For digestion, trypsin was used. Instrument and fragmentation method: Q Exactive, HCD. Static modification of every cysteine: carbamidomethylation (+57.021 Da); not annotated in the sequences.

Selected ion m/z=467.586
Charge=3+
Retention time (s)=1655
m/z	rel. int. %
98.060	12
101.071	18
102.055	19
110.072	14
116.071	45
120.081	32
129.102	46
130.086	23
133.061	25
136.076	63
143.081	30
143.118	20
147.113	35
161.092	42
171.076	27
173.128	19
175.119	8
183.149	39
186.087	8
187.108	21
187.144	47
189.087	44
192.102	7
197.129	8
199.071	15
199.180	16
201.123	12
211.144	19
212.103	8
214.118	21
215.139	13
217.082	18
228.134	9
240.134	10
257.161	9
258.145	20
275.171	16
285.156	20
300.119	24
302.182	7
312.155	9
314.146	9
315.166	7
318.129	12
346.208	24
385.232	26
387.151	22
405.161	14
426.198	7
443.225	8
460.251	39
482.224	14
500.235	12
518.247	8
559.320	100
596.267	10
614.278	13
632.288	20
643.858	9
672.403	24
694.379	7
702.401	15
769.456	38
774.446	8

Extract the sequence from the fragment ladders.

The precursor m/z of 467.586 at charge 3+ translates to a neutral mass of 1399.736 Da.

y series, reading in from the C-terminus, initial value water plus a proton (19.018):
y1 147.113: +128.095 = K
y2 275.171: +128.058 = Q
y3 346.208: +71.037 = A
y4 460.251: +114.043 = N
y5 559.320: +99.069 = V
y6 672.403: +113.083 = L/I
y7 769.456: +97.053 = P
Gap between the last y ion and the whole peptide (MH+): 631.29 = an unresolved gap

b ladder from the N-terminus, baseline proton = 1.007:
b2 189.087: +188.080 = a gap (could be G + M, or S + T, in either order)
b3 318.129: +129.042 = E
b4 405.161: +87.032 = S
b5 518.247: +113.086 = L/I
b6 632.288: +114.041 = N

What the steps support is [188.080]ESLNPLVNAQK; they leave the rest open. Leu and Ile weigh the same, so both are written L.

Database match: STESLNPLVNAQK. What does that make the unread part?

188.080 = ST (calculated 188.080)
Peptide mass: 1399.731 Da (calculated).

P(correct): 0.99
Peak assignments:
101.071 imm Q
102.055 imm E
129.102 y1-H2O+
130.086 y1-NH3+
147.113 y1+
161.092 a2+
171.076 b2-H2O+
173.128 internal SL-CO
183.149 internal PL-CO
186.087 internal NA
189.087 b2+
199.071 internal ES-H2O
201.123 internal SL
211.144 internal PL
212.103 internal NP
214.118 internal VN
217.082 internal ES
228.134 internal LN
257.161 y2-H2O+
258.145 y2-NH3+
275.171 y2+
285.156 internal VNA
300.119 b3-H2O+
314.146 internal NAQ
315.166 internal SLN
318.129 b3+
346.208 y3+
385.232 y7++
387.151 b4-H2O+
405.161 b4+
443.225 y4-NH3+
460.251 y4+
500.235 b5-H2O+
518.247 b5+
559.320 y5+
614.278 b6-H2O+
632.288 b6+
672.403 y6+
769.456 y7+